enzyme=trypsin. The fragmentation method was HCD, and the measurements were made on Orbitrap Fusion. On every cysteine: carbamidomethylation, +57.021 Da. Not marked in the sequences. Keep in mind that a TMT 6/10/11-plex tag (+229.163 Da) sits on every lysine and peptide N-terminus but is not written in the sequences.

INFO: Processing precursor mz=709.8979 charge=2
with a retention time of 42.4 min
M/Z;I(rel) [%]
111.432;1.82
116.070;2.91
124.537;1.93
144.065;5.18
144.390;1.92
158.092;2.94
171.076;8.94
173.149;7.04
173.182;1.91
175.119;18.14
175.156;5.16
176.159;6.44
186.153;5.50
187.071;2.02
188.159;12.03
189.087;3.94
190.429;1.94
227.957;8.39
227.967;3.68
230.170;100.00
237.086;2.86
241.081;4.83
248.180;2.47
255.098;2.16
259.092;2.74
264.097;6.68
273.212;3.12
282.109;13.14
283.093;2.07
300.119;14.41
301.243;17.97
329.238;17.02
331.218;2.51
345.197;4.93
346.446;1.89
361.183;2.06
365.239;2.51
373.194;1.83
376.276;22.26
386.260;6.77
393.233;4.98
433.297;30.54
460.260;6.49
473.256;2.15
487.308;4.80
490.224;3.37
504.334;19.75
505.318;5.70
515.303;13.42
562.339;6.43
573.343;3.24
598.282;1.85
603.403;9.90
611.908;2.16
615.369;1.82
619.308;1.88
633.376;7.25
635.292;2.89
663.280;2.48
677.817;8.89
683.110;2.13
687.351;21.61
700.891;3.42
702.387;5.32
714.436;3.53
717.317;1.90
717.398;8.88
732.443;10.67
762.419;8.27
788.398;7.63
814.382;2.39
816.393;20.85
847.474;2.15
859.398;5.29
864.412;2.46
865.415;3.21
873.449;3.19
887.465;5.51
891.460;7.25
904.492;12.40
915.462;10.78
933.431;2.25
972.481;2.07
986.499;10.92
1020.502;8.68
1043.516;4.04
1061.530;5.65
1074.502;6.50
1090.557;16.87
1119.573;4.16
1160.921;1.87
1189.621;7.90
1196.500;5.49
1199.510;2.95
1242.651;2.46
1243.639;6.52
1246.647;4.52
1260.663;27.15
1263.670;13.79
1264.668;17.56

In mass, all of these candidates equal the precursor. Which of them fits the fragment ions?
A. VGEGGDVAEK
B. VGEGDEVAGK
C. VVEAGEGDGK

It is B, VGEGDEVAGK. The matched b and y ions number 9 for A, 16 for B and 6 for C.

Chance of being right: 0.99
Assigned peaks:
230.170 → intact tag
301.243 → a1
329.238 → b1
376.276 → y1
386.260 → b2
433.297 → y2
487.308 → a3
504.334 → y3
515.303 → b3
603.403 → y4
687.351 → b5
700.891 → p-H2O(2+)
714.436 → y5-H2O
732.443 → y5
788.398 → a6
816.393 → b6
847.474 → y6
887.465 → y7-NH3
904.492 → y7
915.462 → b7
986.499 → b8
1043.516 → b9
1090.557 → y9